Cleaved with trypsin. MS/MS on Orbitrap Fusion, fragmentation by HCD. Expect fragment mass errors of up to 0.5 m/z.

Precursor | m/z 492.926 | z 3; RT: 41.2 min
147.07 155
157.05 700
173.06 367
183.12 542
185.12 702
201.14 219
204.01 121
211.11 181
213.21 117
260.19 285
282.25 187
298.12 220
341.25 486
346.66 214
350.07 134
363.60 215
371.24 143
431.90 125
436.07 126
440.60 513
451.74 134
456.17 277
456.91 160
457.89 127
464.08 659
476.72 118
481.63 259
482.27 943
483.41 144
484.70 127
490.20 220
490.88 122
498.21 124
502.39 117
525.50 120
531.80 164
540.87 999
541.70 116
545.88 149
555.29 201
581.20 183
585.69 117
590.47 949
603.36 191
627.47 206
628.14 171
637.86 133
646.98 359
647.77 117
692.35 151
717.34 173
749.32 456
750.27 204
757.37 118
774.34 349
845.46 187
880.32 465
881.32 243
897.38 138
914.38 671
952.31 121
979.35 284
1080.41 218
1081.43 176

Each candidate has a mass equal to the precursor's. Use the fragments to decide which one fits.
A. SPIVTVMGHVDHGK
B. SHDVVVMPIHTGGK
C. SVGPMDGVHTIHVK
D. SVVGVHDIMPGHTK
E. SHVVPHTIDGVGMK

The peptide is SPIVTVMGHVDHGK (A). Match counts for b and y ions: 19 for A, 3 for B, 5 for C, 1 for D and 4 for E.

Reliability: 99%
Peak assignments: 147.07 [y1]; 204.01 [y2]; 341.25 [y3]; 456.17 [y4]; 555.29 [y5]; 692.35 [y6]; 346.66 [y6^2]; 749.32 [y7]; 880.32 [y8]; 440.60 [y8^2]; 979.35 [y9]; 490.20 [y9^2]; 1080.41 [y10]; 540.87 [y10^2]; 590.47 [y11^2]; 646.98 [y12^2]; 464.08 [y13^3]; 185.12 [b2]; 298.12 [b3]; 498.21 [b5]; 502.39 [b10-H2O^2]; 157.05 [a2]; 431.90 [y8-H2O^2 or y12^3]; 750.27 [y7 iso1]; 881.32 [y8 iso1]; 1081.43 [y10 iso1]